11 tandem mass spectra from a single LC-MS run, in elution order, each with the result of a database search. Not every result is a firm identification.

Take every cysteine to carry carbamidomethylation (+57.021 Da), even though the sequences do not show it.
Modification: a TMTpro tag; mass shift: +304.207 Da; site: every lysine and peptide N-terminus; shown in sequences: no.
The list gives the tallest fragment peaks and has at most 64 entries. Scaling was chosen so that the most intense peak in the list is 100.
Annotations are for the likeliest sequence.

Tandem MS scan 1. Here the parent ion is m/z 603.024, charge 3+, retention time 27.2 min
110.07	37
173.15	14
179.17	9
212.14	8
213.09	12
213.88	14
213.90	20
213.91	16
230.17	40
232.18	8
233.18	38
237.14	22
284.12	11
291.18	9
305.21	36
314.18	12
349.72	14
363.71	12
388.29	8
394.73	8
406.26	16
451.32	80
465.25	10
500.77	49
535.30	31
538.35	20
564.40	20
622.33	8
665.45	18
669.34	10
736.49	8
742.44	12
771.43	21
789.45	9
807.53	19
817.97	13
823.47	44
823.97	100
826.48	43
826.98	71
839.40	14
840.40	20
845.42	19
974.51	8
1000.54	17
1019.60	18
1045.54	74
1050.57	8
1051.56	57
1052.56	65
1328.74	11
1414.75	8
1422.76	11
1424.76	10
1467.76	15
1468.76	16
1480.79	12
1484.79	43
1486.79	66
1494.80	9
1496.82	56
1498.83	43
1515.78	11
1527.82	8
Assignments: no ion series assigned
Peptide candidates: unknown
Neutral mass: 1806.050 Da

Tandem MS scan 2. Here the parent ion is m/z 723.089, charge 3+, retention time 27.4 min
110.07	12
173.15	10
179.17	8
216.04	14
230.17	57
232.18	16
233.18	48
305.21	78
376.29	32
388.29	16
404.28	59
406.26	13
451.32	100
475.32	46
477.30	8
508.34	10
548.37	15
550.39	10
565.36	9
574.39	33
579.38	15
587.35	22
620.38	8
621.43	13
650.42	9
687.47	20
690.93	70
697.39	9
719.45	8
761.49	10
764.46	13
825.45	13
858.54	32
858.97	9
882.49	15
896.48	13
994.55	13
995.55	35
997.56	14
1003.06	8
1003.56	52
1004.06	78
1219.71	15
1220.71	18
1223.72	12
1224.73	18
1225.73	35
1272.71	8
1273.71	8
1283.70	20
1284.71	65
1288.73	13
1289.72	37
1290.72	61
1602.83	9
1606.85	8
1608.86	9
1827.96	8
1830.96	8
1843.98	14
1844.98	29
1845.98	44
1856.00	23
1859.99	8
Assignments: 451.32 y1 | 579.38 y2 | 650.42 y3 | 764.46 y4 | 994.55 y6 | 404.28 b1 | 475.32 b2 | 574.39 b3 | 687.47 b4 | 376.29 a1 | 305.21 cleaved tag
Peptide candidates:
* VAVLSQNRTENAQK at M+1 (low, 60%)
* VAVLSQN[Deamidated]RTENAQK (very low, 30%)
* VAVLSQ[Deamidated]NRTENAQK (very low, 10%)
Deamidation and a 13C precursor both add about 1 Da.
Protein: Acetyl-CoA acetyltransferase, cytosolic (ACAT2, Q9BWD1)
Neutral mass: 2166.245 Da (M+1 peak)

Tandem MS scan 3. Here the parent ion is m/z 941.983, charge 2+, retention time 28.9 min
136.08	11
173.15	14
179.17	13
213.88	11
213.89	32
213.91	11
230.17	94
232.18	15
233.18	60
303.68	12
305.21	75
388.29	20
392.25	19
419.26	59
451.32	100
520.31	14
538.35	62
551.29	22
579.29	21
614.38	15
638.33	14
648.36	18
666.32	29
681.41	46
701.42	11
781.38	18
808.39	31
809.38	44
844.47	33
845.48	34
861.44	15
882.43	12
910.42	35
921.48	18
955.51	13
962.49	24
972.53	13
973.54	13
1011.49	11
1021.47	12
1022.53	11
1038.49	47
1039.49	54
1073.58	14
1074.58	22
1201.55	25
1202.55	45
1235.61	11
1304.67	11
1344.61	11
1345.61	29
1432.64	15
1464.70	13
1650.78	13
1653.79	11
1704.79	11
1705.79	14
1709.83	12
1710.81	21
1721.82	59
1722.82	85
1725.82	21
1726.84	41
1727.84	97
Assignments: 451.32 y1 | 614.38 y2 | 701.42 y3 | 861.44 y4 | 962.49 y5 | 1235.61 y7 | 392.25 b1 | 520.31 b3 | 648.36 b4 | 808.39 b5 | 921.48 b6 | 1022.53 b7 | 136.08 imm. Y | 305.21 cleaved tag
Peptide candidates:
* SGAQCITCSYK (high, 99%)
Cleavages seen: 9 of 10
Protein: FACT complex subunit SSRP1 (SSRP1, Q08945)
Neutral mass: 1881.951 Da

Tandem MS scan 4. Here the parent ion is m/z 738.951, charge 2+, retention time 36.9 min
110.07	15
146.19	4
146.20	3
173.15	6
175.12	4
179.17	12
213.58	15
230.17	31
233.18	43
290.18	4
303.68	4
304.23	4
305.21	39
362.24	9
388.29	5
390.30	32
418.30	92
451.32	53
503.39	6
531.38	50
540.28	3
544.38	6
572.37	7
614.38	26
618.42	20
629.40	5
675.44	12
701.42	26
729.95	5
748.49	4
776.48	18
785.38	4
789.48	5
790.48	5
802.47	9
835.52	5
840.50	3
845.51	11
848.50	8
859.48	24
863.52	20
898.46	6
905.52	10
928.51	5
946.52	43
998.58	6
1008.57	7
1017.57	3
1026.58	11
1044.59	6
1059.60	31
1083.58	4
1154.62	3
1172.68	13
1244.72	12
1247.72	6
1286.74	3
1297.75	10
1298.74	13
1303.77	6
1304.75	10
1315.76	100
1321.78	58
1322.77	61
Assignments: 451.32 y1 | 614.38 y2 | 701.42 y3 | 802.47 y4 | 859.48 y5 | 946.52 y6 | 1059.60 y7 | 418.30 b1 | 531.38 b2 | 618.42 b3 | 675.44 b4 | 776.48 b5 | 863.52 b6 | 1026.58 b7 | 928.51 y6-H2O | 845.51 b6-H2O | 1008.57 b7-H2O | 390.30 a1 | 503.39 a2 | 748.49 a5 | 835.52 a6 | 998.58 a7 | 729.95 parent-H2O^2 | 305.21 cleaved tag
Peptide candidates:
* LLSGTSYK (high, 99%)
Cleavages seen: 7 of 7
Protein: Trifunctional enzyme subunit beta, mitochondrial (HADHB, P55084)
Neutral mass: 1475.887 Da

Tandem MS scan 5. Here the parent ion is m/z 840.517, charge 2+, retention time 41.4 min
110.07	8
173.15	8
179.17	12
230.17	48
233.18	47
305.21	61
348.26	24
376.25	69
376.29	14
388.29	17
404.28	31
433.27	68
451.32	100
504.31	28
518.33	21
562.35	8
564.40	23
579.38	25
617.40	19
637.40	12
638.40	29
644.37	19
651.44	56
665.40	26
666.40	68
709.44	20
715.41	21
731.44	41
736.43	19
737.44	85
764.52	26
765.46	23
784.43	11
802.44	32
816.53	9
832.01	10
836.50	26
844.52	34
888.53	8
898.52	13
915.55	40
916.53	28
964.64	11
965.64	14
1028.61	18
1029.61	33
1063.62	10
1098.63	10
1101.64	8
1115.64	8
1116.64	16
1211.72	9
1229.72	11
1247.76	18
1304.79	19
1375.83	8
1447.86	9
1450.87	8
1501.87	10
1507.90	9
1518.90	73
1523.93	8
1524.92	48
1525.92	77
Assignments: 451.32 y1 | 579.38 y2 | 765.46 y3 | 836.50 y4 | 1063.62 y6 | 433.27 b1 | 504.31 b2 | 617.40 b3 | 731.44 b4 | 844.52 b5 | 915.55 b6 | 1101.64 b7 | 562.35 y2-NH3 | 816.53 a5 | 305.21 cleaved tag
Peptide candidates:
* QALNIAWQK (fairly high, 90%)
Cleavages seen: 8 of 8
Protein: Structural maintenance of chromosomes protein 2 (SMC2, O95347)
Neutral mass: 1679.019 Da

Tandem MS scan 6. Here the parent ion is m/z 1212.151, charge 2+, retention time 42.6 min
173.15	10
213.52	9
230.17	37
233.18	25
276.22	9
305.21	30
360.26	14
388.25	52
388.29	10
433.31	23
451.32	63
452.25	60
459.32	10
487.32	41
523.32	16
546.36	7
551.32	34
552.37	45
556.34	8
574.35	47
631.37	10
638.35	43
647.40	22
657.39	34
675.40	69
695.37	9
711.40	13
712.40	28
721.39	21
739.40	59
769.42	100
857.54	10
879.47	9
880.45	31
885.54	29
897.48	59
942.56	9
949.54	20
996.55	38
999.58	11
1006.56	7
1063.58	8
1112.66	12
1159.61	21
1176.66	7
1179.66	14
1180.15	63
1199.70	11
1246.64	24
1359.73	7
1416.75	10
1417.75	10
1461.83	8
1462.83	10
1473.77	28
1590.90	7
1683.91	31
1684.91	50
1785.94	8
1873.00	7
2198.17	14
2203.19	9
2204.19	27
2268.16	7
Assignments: 451.32 y1 | 552.37 y2 | 712.40 y3 | 769.42 y4 | 897.48 y5 | 996.55 y6 | 1159.61 y7 | 1246.64 y8 | 1359.73 y9 | 1416.75 y10 | 1473.77 y11 | 1683.91 y13 | 452.25 b1 | 551.32 b2 | 638.35 b3 | 739.40 b4 | 949.54 b6 | 1006.56 b7 | 1063.58 b8 | 1176.66 b9 | 433.31 y1-H2O | 695.37 y3-NH3 | 879.47 y5-H2O | 880.45 y5-NH3 | 487.32 b2-CH4SO | 574.35 b3-CH4SO | 675.40 b4-CH4SO | 721.39 b4-H2O | 885.54 b6-CH4SO | 942.56 b7-CH4SO | 999.58 b8-CH4SO | 1112.66 b9-CH4SO | 1199.70 b10-CH4SO | 1461.83 b12-CH4SO | 523.32 a2 | 711.40 a4 | 1179.66 parent-CH4SO^2 | 305.21 cleaved tag | 1180.15 parent-CH4SO^2 13C | 1417.75 y10 13C | 1462.83 b12-CH4SO 13C | 1684.91 y13 13C
Peptide candidates:
* M[Oxidation]VSTPIGGLSYVQGCTK at M+1 (high, 99%)
Cleavages seen: 15 of 16
Protein: Medium-chain acyl-CoA ligase ACSF2, mitochondrial (ACSF2, Q96CM8)
Neutral mass: 2422.287 Da (M+1 peak)

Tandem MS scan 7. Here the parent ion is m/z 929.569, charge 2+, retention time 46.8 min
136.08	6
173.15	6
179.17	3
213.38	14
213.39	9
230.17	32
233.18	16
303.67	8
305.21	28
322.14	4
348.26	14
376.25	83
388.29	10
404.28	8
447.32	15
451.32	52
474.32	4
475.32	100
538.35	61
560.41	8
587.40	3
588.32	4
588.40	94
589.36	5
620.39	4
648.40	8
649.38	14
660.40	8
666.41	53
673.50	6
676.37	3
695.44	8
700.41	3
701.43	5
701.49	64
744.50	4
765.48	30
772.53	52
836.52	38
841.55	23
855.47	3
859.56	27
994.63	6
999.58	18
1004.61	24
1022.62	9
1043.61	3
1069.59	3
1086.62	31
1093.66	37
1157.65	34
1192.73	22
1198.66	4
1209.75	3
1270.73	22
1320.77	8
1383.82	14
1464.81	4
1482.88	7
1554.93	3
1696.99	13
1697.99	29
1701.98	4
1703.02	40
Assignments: 451.32 y1 | 538.35 y2 | 666.41 y3 | 765.48 y4 | 836.52 y5 | 999.58 y6 | 1086.62 y7 | 1157.65 y8 | 1270.73 y9 | 1383.82 y10 | 1482.88 y11 | 376.25 b1 | 475.32 b2 | 588.40 b3 | 701.49 b4 | 772.53 b5 | 859.56 b6 | 1022.62 b7 | 1093.66 b8 | 1192.73 b9 | 1320.77 b10 | 648.40 y3-H2O | 649.38 y3-NH3 | 1069.59 y7-NH3 | 841.55 b6-H2O | 1004.61 b7-H2O | 348.26 a1 | 447.32 a2 | 560.41 a3 | 673.50 a4 | 994.63 a7 | 322.14 internal ASY | 136.08 imm. Y | 305.21 cleaved tag
Peptide candidates:
* AVLLASYAVQSK (high, 99%)
Cleavages seen: 11 of 11
Protein: Moesin (MSN, P26038)
Neutral mass: 1857.123 Da

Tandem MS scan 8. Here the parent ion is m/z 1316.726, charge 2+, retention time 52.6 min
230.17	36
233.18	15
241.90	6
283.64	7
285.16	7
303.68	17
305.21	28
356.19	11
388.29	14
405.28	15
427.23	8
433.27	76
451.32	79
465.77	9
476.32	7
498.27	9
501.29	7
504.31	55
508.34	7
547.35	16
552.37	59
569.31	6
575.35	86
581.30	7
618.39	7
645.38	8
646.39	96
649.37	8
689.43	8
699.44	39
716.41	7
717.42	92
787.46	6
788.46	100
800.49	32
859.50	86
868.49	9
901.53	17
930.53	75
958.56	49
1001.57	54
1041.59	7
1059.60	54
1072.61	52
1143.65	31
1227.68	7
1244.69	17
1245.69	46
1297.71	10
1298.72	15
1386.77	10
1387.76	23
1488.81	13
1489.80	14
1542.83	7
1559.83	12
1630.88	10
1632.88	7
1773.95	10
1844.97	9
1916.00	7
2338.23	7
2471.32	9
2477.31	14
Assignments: 451.32 y1 | 552.37 y2 | 699.44 y3 | 800.49 y4 | 901.53 y5 | 958.56 y6 | 1059.60 y7 | 1245.69 y8 | 1387.76 y10 | 1488.81 y11 | 1559.83 y12 | 1630.88 y13 | 433.27 b1 | 504.31 b2 | 575.35 b3 | 646.39 b4 | 717.42 b5 | 788.46 b6 | 859.50 b7 | 930.53 b8 | 1001.57 b9 | 1072.61 b10 | 1143.65 b11 | 1244.69 b12 | 1386.77 b14 | 1041.59 y7-H2O | 1297.71 b13-H2O | 1916.00 b19-NH3 | 405.28 a1 | 476.32 a2 | 547.35 a3 | 618.39 a4 | 689.43 a5 | 285.16 internal AAAA | 305.21 cleaved tag | 1298.72 b13-H2O 13C
Peptide candidates:
* QAAAAAAAAAATAAWTGTTFTK at M+1 (high, 99%)
Cleavages seen: 20 of 21
Protein: Zinc finger RNA-binding protein (ZFR, Q96KR1)
Neutral mass: 2631.437 Da (M+1 peak)

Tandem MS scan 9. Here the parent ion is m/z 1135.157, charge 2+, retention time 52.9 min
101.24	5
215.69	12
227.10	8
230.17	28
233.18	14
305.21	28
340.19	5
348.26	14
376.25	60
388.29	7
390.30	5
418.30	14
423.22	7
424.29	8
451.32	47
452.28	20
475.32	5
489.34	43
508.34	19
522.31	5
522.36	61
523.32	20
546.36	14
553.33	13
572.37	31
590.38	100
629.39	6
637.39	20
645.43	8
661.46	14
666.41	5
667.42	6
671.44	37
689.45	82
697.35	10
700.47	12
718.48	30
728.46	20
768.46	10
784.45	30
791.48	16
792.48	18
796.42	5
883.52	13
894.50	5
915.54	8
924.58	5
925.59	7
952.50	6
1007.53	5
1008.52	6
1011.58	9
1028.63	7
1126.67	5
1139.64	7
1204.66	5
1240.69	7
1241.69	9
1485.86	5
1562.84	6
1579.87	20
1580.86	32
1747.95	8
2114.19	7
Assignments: 451.32 y1 | 522.36 y2 | 637.39 y3 | 784.45 y4 | 883.52 y5 | 1011.58 y6 | 1139.64 y7 | 1240.69 y8 | 1579.87 y11 | 376.25 b1 | 489.34 b2 | 590.38 b3 | 689.45 b4 | 915.54 b6 | 1028.63 b7 | 1562.84 y11-NH3 | 572.37 b3-H2O | 671.44 b4-H2O | 348.26 a1 | 661.46 a4 | 227.10 internal PE | 340.19 internal PEL | 697.35 internal PELTQQ | 305.21 cleaved tag | 1241.69 y8 13C | 1580.86 y11 13C
Peptide candidates:
* ALTVPELTQQVFDAK at M+1 (fairly high, 90%)
Cleavages seen: 13 of 14
Protein: Tubulin beta chain (TUBB, P07437)
Neutral mass: 2268.299 Da (M+1 peak)

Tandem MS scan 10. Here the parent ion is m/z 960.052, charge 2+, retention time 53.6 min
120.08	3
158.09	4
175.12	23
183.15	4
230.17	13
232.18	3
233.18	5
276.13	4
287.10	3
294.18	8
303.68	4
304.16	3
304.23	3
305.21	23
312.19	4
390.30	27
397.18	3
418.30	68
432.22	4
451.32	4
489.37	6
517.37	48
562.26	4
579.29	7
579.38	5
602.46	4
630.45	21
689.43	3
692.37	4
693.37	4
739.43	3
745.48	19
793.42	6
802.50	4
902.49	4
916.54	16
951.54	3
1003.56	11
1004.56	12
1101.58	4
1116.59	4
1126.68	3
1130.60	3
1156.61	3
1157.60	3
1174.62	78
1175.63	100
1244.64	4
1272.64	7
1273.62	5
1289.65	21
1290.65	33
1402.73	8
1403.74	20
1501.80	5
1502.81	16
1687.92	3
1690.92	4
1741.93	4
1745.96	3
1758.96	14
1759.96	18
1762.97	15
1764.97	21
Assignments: 175.12 y1 | 304.16 y2 | 432.22 y3 | 579.29 y4 | 692.37 y5 | 793.42 y6 | 1003.56 y8 | 1174.62 y10 | 1289.65 y11 | 1402.73 y12 | 1501.80 y13 | 418.30 b1 | 517.37 b2 | 630.45 b3 | 745.48 b4 | 802.50 b5 | 916.54 b6 | 1126.68 b8 | 158.09 y1-NH3 | 562.26 y4-NH3 | 1156.61 y10-H2O | 1157.60 y10-NH3 | 390.30 a1 | 489.37 a2 | 602.46 a3 | 951.54 parent-NH3^2 | 276.13 internal FQ | 287.10 internal N[Deamidated]GN | 294.18 internal PIT-H2O | 312.19 internal PIT | 120.08 imm. F | 305.21 cleaved tag | 1004.56 y8 13C | 1175.63 y10 13C | 1290.65 y11 13C
Peptide candidates:
* LVIN[Deamidated]GNPITIFQER (high, 99%)
Cleavages seen: 12 of 13
Protein: Glyceraldehyde-3-phosphate dehydrogenase (GAPDH, P04406)
Neutral mass: 1918.089 Da

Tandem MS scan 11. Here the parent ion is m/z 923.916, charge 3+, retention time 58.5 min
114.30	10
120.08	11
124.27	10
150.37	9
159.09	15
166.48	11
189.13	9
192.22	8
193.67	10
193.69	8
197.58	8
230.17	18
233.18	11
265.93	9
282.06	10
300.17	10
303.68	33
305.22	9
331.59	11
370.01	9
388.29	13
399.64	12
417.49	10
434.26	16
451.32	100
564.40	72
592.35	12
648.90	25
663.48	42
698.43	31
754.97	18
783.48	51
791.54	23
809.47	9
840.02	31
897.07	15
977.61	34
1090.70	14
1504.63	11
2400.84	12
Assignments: 451.32 y1 | 564.40 y2 | 663.48 y3 | 791.54 y4 | 977.61 y5 | 1090.70 y6 | 434.26 b1 | 592.35 b5^2 | 648.90 b6^2 | 698.43 b7^2 | 754.97 b8^2 | 783.48 b9^2 | 840.02 b10^2 | 300.17 internal LW | 159.09 imm. W | 305.22 cleaved tag
Peptide candidates:
* EGKPYLVLGLLWQVIK at M+1 (high, 99%)
Cleavages seen: 12 of 15
Protein: Plastin-2 (LCP1, P13796)
Neutral mass: 2768.726 Da (M+1 peak)

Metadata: The biological source of the sample is Homo sapiens. Experimental condition: material: cells; health: childhood B cell precursor acute lymphoblastic leukemia; extract: soluble protein after heat treatment; fraction: 56. The digest was prepared with trypsin. For these measurements the instrument was Q Exactive HF and fragmentation was done by HCD.